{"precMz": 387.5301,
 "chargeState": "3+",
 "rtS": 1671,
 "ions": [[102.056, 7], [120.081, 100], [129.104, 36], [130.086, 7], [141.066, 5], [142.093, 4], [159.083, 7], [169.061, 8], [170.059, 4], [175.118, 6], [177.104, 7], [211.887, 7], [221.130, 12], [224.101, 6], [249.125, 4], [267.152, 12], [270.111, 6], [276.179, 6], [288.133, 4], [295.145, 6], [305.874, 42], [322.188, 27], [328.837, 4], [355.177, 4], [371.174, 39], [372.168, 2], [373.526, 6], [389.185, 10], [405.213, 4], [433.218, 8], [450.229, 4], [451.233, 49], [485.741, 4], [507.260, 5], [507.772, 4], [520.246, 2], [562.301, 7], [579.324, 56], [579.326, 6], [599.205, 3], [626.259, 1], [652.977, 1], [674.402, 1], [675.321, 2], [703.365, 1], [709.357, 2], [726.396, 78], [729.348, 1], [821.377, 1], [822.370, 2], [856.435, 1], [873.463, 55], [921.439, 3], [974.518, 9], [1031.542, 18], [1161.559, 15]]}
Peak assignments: 102.056 [a1], 120.081 [F immonium], 169.061 [b2-18], 175.118 [y1], 221.130 [internal TF-28], 249.125 [internal TF], 267.152 [internal FF-28], 270.111 [b3-18], 295.145 [internal FF], 322.188 [y2], 405.213 [internal FKE], 433.218 [y3-18], 451.233 [y3], 507.260 [y8-18(2+)], 562.301 [y4-17], 579.324 [y4], 709.357 [y5-17], 726.396 [y5], 821.377 [b7-18], 822.370 [b7-17], 856.435 [y6-17], 873.463 [y6], 974.518 [y7], 1031.542 [y8]
Potential peptides:
#1 EGTFFKEFR, secure
Modifications: none
Formula: C55H77N13O15
Error: +1.9 ppm
Backbone bonds with an ion: 8 of 8
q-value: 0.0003
Measured neutral mass: 1159.568 Da
Residues whose order the peaks leave open: none

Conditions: The sample analysed here came from Cucumis melo var. momordica. The study characterises the proteome of extracellular vesicles isolated from melon phloem sap and asks how it changes in response to aphid infestation. Vesicle samples from aphid-infested and non-infested plants were analysed; each run holds two pooled samples, with two runs per condition. Sample conditions: material: phloem sap extracellular vesicles. The digestion used trypsin. The experiment used TripleTOF 5600 as its mass spectrometer.